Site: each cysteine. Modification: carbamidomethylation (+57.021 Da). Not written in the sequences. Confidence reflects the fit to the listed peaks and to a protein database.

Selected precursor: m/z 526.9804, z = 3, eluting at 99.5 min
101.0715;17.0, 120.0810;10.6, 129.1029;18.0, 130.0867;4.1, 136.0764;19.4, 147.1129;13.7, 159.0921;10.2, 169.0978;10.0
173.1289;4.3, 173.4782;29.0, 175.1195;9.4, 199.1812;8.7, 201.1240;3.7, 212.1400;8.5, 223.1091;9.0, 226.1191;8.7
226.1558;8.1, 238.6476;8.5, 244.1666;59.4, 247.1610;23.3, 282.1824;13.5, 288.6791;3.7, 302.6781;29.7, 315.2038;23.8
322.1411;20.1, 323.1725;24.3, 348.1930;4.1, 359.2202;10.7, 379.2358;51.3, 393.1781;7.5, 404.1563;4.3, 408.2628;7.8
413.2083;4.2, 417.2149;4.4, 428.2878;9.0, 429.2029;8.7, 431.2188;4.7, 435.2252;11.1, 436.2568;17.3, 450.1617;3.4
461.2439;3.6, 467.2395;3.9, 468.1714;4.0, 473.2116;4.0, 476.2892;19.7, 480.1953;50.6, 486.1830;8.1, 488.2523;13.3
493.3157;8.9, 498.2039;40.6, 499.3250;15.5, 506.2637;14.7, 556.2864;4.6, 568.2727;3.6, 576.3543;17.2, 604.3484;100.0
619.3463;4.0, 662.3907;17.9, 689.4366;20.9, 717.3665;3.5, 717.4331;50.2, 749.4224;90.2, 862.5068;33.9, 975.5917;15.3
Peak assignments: y1 +K (147.11), y2 +P (244.17), y3 +A (315.20), y4 +L (428.29), y5 +A (499.33), y6 +Y (662.39), y7 +S (749.42), y8 +I (862.51), y9 +L (975.59), b2 +PA (169.10), b3 +L (282.18), b4 +P (379.24), b5 +P (476.29), b6 +Q (604.35), b7 +L (717.43), y1-H2O (129.10), y1-NH3 (130.09), y2-H2O (226.16), a6 (576.35), a7 (689.44), int(IS-CO) (173.13), int(IS) (201.12), int(PQ) (226.12), int(SYA) (322.14), int(PPQ) (323.17), int(YAL) (348.19), int(ISYA) (435.23), int(LPPQ) (436.26), imm(Q) (101.07), imm(Y) (136.08)
Leading candidate: PALPPQLISYALAPK (99%)
Elemental formula: C76H123N17O19 | Theoretical neutral mass: 1577.9181 Da | Error: +0.8 ppm | Matched intensity: 66% | Bond coverage: 13 of 14 | Protein's organism: Nitratidesulfovibrio vulgaris

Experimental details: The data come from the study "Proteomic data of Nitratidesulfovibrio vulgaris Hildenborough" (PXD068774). Taxonomy: Nitratidesulfovibrio vulgaris str. Hildenborough. The peptides result from digestion with trypsin. Spectra from Orbitrap Fusion, fragmentation method HCD.